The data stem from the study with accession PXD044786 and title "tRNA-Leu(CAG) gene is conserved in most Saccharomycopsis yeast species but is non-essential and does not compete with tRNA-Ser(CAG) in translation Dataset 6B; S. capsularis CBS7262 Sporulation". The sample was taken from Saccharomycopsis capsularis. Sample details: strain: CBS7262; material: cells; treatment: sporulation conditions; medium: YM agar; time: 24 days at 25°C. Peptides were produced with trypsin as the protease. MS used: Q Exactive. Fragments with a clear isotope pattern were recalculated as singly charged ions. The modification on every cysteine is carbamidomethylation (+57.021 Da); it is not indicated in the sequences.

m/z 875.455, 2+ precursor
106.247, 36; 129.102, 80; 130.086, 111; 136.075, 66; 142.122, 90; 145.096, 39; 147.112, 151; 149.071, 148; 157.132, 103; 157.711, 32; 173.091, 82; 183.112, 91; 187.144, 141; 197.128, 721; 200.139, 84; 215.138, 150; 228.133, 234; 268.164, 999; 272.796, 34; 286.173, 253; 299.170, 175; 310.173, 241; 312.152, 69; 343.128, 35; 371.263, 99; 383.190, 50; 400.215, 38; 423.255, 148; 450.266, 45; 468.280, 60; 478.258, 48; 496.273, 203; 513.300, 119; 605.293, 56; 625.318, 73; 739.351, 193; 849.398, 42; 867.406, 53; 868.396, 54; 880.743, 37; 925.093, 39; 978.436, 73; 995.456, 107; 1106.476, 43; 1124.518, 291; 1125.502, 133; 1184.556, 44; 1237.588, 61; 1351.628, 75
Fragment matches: 129.10 y1-H2O, 130.09 y1-NH3, 136.08 Imm-Y, 145.10 internal-TA-CO, 147.11 y1, 173.09 internal-TA, 187.14 a2, 197.13 b2-H2O, 200.14 internal-LN-CO, 215.14 b2, 228.13 internal-LN, 268.16 b3-H2O, 286.17 b3, 299.17 internal-ALN, 310.17 y2, 400.22 internal-TALN, 423.26 y3, 496.27 b5-NH3, 513.30 b5, 625.32 y5, 739.35 y6, 849.40 y7-H2O, 867.41 y7, 978.44 y8-NH3, 995.46 y8, 1124.52 y9, 1237.59 y10, 1351.63 y11
Possible sequences:
1) LTALNIEQQNSDIYK	confident, 99%
Modified residues: none | Chemical formula: C76H124N20O27 | Share of listed intensity explained: 79% | From protein: PITH domain-containing protein (DASC09_002960, A0AAV5QEG8) | Order not fixed by the main ion series: L1-T2, S11-D12